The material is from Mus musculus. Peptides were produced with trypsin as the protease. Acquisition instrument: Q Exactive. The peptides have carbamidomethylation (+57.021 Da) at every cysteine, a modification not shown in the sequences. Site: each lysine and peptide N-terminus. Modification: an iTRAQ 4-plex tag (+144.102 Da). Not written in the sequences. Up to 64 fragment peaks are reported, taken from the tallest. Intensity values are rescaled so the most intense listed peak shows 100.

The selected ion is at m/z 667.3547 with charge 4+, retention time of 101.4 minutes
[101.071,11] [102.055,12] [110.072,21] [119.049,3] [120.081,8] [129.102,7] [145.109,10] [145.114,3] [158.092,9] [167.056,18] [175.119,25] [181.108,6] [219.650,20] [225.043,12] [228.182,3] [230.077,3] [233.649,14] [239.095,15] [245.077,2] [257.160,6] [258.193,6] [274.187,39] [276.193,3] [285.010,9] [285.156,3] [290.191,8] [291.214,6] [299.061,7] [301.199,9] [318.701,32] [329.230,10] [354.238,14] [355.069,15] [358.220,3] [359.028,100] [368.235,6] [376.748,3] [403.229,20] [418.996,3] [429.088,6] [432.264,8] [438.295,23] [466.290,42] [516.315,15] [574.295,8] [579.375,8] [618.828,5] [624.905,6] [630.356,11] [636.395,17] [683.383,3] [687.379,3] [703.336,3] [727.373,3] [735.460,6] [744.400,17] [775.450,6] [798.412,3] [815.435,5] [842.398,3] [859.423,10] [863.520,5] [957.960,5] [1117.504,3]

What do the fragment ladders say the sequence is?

Precursor neutral mass is 2665.390 Da (m/z 667.3547, charge state 4+).

y ladder, starting at 19.018 for water plus a proton, read from the C-terminus:
y1 175.119: +156.101 = R
y2 274.187: +99.068 = V
y3 403.229: +129.042 = E
y4 516.315: +113.086 = L/I
y5 630.356: +114.041 = N
y6 744.400: +114.044 = N
y7 859.423: +115.023 = D
y9 1117.504: +258.081 = tentatively E + E
From the end of the y ladder to the whole peptide (MH+): 1548.89 = a gap, not read here

b series from the N-terminal end, starting value H+ (1.007):
b1 258.193: +257.186 = L/I with the terminal +144.10
b2 329.230: +71.037 = A
b3 466.290: +137.060 = H
b4 579.375: +113.085 = L/I
b5 636.395: +57.020 = G
b6 735.460: +99.065 = V
b7 863.520: +128.060 = Q

Joining the ladders at b 863.520 and y 1117.504: 686.38 = a gap, not read here

So far the sequence reads LAHLGVQ[686.38][258.081]DNNLEVR, with masses in place of the unread parts. L is written for L/I.

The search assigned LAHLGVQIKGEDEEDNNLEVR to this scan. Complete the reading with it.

686.38 Da is IK[+144.1021]GED, whose residues add up to 686.372.
258.081 Da is EE, whose residues add up to 258.085.
The whole peptide comes to 2665.391 Da, against 2665.390 measured.

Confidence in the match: 99%
Labelled peaks:
Q immonium 101.071
E immonium 102.055
H immonium 110.072
tag ion 145.109
y1-NH3 158.092
y1 175.119
int DN 230.077
b3++ 233.649
int ED 245.077
y2-NH3 257.160
b1 258.193
y2 274.187
int GVQ 285.156
b4++ 290.191
b5++ 318.701
b2 329.230
b6++ 368.235
y3 403.229
b7++ 432.264
a3 438.295
b3 466.290
y4 516.315
int KGED 574.295
b4 579.375
b9++ 624.905
y5 630.356
b5 636.395
y6-NH3 727.373
b6 735.460
y6 744.400
b12++ 775.450
b19+++ 798.412
y7-NH3 842.398
y7 859.423
b7 863.520
y15-NH3++ 957.960
y9 1117.504